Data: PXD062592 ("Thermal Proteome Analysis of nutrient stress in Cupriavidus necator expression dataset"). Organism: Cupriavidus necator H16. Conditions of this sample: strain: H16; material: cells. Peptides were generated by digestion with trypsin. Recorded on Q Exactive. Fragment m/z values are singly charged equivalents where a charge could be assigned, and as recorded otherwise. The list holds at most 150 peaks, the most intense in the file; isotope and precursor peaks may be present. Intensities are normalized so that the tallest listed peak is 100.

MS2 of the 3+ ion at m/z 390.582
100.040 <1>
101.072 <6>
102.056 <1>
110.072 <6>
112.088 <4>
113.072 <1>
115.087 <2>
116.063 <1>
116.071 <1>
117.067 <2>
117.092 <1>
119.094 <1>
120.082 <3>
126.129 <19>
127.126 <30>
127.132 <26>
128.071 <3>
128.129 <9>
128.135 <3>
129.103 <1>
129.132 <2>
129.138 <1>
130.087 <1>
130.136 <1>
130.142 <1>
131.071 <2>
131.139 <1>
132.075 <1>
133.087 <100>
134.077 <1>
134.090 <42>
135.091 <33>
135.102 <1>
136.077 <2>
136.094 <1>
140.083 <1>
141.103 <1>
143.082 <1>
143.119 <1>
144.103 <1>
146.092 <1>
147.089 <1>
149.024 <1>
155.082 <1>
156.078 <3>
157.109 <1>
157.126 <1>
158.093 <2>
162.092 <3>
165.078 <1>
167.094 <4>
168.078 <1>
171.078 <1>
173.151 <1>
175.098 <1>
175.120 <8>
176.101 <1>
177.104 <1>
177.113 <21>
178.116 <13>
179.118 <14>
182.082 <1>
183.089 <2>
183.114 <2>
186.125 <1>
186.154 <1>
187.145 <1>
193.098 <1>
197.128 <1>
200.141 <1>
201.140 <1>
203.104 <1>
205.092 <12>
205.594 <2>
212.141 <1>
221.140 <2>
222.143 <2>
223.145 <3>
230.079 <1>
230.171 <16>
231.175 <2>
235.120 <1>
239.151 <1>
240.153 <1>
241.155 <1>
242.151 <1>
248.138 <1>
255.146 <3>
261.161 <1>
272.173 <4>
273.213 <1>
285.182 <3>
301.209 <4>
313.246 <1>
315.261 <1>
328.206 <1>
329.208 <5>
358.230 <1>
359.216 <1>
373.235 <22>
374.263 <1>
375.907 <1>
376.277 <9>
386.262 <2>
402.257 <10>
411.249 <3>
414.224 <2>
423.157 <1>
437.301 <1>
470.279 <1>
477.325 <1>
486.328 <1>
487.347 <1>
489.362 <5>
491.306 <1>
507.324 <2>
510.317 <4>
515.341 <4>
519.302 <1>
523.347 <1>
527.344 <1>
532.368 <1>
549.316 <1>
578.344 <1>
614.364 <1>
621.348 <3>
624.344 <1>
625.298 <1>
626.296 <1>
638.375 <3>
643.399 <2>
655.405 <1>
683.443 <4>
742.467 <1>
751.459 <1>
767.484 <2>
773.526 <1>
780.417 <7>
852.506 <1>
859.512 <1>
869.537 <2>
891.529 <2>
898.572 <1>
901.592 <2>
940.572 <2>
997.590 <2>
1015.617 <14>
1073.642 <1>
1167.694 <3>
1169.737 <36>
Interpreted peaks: y1 +R = 175.120 | y2 +P = 272.173 | y4 +VR = 527.344 | y5 +Q = 655.405 | y5^2 = 328.206 | y7 +TL = 869.537 | b1 +[TMT6plex]-A = 301.209 | b2 +T = 402.257 | b3 +L = 515.341 | b4 +Q = 643.399 | b5 +V = 742.467 | b6 +R = 898.572 | y1-H2O = 157.109 | y1-NH3 = 158.093 | y2-NH3 = 255.146 | y3-NH3 = 411.249 | y4-NH3 = 510.317 | y5-NH3 = 638.375 | y6-NH3 = 751.459 | y7-NH3 = 852.506 | a1 = 273.213 | a2 = 374.263 | a3 = 487.347 | parent = 1169.737 | imm(Q) = 101.072 | imm(R-NH3) = 112.088 | intact tag = 230.171 | tag reporter = 126.129 | tag reporter = 127.126 | tag reporter = 127.132 | tag reporter = 128.129 | tag reporter = 128.135 | tag reporter = 129.132 | tag reporter = 129.138 | tag reporter = 130.136 | tag reporter = 130.142 | tag reporter = 131.139 | intact tag+i = 231.175
Suggested sequence: [TMT6plex]-ATLQVRPR
Estimated confidence: 90%
Next best: none close
PTMs: a TMT 6/10/11-plex tag on the N-terminus
Molecular formula: C48[13C]4H93N16[15N]O13
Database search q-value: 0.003
Protein's organism: Cupriavidus necator
Residues whose order the peaks leave open: none